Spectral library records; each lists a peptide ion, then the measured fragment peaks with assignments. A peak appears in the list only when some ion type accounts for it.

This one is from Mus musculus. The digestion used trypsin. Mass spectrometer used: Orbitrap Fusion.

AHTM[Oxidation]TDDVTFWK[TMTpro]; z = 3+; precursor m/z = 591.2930
110.072 77 immonium H
120.081 889 immonium F
159.092 637 immonium W
209.104 327 b2
239.115 49 internal HT
249.091 91 internal TM[Oxidation]
292.139 44 b3-H2O
310.152 188 b3
310.691 200 y2-NH3(2+)
332.109 38 internal TDD
393.189 42 b4-CH4SO
451.322 999 y1
457.189 67 b4
637.402 665 y2
673.261 58 b6
724.294 87 b7-CH4SO
770.281 73 b7-H2O
784.471 48 y3
788.291 255 b7
970.397 105 b9-H2O
Chance of being right: 0.99

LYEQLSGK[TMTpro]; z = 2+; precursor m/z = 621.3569
136.076 556 immonium Y
145.061 14 internal SG
173.129 18 internal LS-CO
201.124 26 internal LS
214.156 75 internal QL-CO
240.099 247 internal EQ-H2O
242.151 46 internal QL
249.161 788 a2
258.109 199 internal EQ
265.119 99 internal YE-CO
277.156 367 b2
293.114 173 internal YE
305.215 63 cleaved tag
353.183 48 internal EQL-H2O
371.194 35 internal EQL
378.204 14 a3
388.189 14 b3-H2O
406.199 96 b3
409.758 49 y5-H2O(2+)
421.173 147 internal YEQ
451.321 193 y1
506.263 22 a4
508.343 546 y2
534.258 45 b4
577.365 42 y3-H2O
595.375 999 y3
690.448 31 y4-H2O
708.459 347 y4
818.508 18 y5-H2O
819.491 85 y5-NH3
836.518 45 y5
947.551 17 y6-H2O
965.560 35 y6
Chance of being right: 0.99

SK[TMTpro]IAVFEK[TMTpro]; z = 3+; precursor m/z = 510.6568
120.081 326 immonium F
143.118 76 internal AV-CO
157.134 37 internal IA-CO
171.113 22 internal AV
185.129 52 internal IA
249.124 98 internal FE-CO
277.119 40 internal FE
281.680 26 y2-H2O(2+)
305.215 161 cleaved tag
317.217 17 b3(2+)
352.737 16 b4(2+)
451.321 382 y1
492.347 26 a2
502.333 53 b2-H2O
503.317 46 b2-NH3
520.343 999 b2
562.353 61 y2-H2O
580.364 299 y2
605.433 37 a3
617.432 22 internal K[TMTpro]IA
633.428 248 b3
676.470 40 a4
704.465 188 b4
727.433 285 y3
775.537 27 a5
803.532 31 b5
826.502 68 y4
897.536 19 y5
Chance of being right: 0.99

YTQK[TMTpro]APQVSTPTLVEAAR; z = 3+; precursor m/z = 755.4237
136.076 703 immonium Y
158.093 66 y1-NH3
175.119 260 y1
181.098 106 internal TP-H2O
198.124 174 internal PQ-CO
199.108 90 internal TP
226.119 999 internal PQ
230.114 156 internal TQ
237.124 240 a2
247.109 142 b2-H2O
265.119 127 b2
294.182 97 internal PTL-H2O
305.215 648 cleaved tag
312.193 95 internal PTL
317.194 244 y3
325.188 241 internal PQV
375.168 124 b3-H2O
411.262 85 internal PTLV
413.244 123 b4(2+)
446.237 112 y4
476.353 63 internal K[TMTpro]A-CO
504.348 280 internal K[TMTpro]A
545.306 136 y5
561.370 350 internal QK[TMTpro]
632.407 150 internal QK[TMTpro]A
658.391 117 y6
662.418 147 internal TQK[TMTpro]
733.455 116 internal TQK[TMTpro]A
759.438 131 y7
797.486 103 a4
825.482 336 b4
839.466 63 y8-NH3
856.491 926 y8
868.523 121 a5
896.518 251 b5
957.539 242 y9
1044.571 915 y10
1143.640 549 y11
1254.674 145 y12-NH3
1271.698 146 y12
1350.740 69 y13-H2O
1351.737 75 y13-NH3
1368.750 988 y13
1439.788 102 y14
Chance of being right: 0.99